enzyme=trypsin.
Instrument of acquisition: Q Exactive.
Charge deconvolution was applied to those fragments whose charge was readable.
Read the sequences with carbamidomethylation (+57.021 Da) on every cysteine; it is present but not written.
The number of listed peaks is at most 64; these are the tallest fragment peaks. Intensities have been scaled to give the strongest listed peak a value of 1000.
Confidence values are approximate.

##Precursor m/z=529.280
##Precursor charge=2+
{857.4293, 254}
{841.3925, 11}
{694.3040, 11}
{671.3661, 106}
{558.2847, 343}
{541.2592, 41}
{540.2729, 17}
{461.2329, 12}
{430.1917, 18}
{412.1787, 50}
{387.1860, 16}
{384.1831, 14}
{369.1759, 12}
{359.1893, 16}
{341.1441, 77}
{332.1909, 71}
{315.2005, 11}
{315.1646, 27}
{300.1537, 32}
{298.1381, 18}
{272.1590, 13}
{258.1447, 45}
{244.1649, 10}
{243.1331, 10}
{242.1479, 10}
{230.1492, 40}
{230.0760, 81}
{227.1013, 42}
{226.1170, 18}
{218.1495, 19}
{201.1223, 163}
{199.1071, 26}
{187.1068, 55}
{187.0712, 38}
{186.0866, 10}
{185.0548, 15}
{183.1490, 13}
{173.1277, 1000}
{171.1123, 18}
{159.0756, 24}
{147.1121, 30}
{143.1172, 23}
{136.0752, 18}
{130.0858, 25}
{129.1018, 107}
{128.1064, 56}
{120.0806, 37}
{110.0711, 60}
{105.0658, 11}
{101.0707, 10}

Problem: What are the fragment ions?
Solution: 147.1121 y1, 218.1495 y2, 332.1909 y3, 461.2329 y4, 558.2847 y5, 671.3661 y6, 857.4293 y8, 201.1223 b2, 258.1447 b3, 387.1860 b4, 129.1018 y1-H2O, 130.0858 y1-NH3, 315.1646 y3-NH3, 540.2729 y5-H2O, 541.2592 y5-NH3, 369.1759 b4-H2O, 173.1277 a2, 230.1492 a3, 359.1893 a4, 143.1172 internal LG-CO, 159.0756 internal GE-CO, 171.1123 internal LG, 186.0866 internal NA, 187.0712 internal GE, 199.1071 internal PE-CO, 227.1013 internal PE, 243.1331 internal EL, 300.1537 internal LGE, 341.1441 internal PEN, 412.1787 internal PENA

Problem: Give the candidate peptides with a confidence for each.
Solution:
  SLGELPENAK [near certain]